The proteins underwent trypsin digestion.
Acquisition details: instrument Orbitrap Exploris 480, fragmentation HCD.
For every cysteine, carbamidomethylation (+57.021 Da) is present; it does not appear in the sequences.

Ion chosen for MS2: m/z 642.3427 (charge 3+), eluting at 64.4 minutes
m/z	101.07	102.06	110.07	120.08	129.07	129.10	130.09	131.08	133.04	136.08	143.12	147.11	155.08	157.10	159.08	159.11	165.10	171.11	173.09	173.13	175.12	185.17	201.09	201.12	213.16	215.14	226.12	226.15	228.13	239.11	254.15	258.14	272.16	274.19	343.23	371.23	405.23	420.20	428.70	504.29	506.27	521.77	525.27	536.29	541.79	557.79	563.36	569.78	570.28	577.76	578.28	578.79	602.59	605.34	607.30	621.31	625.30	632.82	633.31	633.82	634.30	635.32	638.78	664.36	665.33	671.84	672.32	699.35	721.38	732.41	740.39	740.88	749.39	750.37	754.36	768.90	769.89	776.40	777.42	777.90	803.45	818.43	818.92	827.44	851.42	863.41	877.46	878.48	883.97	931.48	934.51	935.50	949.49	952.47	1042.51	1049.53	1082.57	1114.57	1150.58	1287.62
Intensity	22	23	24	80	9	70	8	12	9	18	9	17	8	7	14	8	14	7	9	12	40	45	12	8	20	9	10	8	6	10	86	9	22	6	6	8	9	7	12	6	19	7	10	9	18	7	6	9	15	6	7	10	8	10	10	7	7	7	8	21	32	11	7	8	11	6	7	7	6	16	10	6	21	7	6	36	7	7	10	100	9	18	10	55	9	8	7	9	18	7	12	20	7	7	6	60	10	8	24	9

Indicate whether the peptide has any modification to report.
No, none to report.

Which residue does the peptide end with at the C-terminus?
K, lysine.

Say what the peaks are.
147.11	y1
536.29	y4
665.33	y5
851.42	y7
952.47	y8
1049.53	y9
525.27	y9(2+)
1150.58	y10
1287.62	y11
749.39	y13(2+)
777.90	y14(2+)
827.44	y15(2+)
883.97	y16(2+)
934.51	y17(2+)
159.08	b2
272.16	b3
371.23	b4
129.10	y1-H2O
130.09	y1-NH3
258.14	y2-NH3
635.32	y11-H2O(2+)
740.39	y13-H2O(2+)
740.88	y13-NH3(2+)
768.90	y14-H2O(2+)
818.43	y15-H2O(2+)
818.92	y15-NH3(2+)
254.15	b3-H2O
131.08	a2
343.23	a4
155.08	int GP
157.10	int VG
185.17	int LV-CO
213.16	int LV
215.14	int TL
239.11	int HT
405.23	int GPLH
101.07	imm Q
102.06	imm E
110.07	imm H
120.08	imm F

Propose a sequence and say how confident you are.
GTLVGPLHTPTSVENFQK, confident, 99%

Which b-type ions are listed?
b2, b3 and b4.

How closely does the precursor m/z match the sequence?
Since the calculated m/z is 642.3424, the error works out to +0.4 ppm.

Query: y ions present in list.
y1, y4, y5, y7, y8, y9, y10, y11, y13, y14, y15, y16 and y17.